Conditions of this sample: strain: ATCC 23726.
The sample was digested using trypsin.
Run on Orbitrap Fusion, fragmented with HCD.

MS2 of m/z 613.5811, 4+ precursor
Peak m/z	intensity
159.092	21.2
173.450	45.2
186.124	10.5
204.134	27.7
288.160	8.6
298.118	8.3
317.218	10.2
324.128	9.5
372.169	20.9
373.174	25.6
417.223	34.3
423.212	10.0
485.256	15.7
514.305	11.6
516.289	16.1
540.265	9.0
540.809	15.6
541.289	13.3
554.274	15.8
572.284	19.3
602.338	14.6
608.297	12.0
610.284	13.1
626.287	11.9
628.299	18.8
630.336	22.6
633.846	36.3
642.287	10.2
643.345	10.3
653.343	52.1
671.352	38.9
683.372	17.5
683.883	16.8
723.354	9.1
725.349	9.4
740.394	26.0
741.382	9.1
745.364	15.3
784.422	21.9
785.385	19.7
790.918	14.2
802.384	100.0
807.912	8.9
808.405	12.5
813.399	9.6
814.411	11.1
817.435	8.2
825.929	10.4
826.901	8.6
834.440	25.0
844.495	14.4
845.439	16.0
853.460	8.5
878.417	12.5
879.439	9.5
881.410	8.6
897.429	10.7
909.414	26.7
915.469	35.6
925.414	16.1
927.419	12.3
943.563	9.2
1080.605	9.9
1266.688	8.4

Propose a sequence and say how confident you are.
YAHLSVISTNVGEHVNKGDLIGK
P(correct): 99%

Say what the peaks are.
186.12 -> y2-H2O, 204.13 -> y2, 317.22 -> y3, 324.13 -> int(GEH), 372.17 -> b3, 485.26 -> b4, 540.81 -> y10^2+, 554.27 -> b5-H2O, 572.28 -> b5, 633.85 -> y12^2+, 653.34 -> b6-H2O, 671.35 -> b6, 683.37 -> y13^2+, 740.39 -> y14^2+, 784.42 -> b7, 790.92 -> y15^2+, 825.93 -> y16-NH3^2+, 834.44 -> y16^2+, 844.50 -> y8, 853.46 -> b8-H2O, 943.56 -> y9, 1080.61 -> y10, 1266.69 -> y12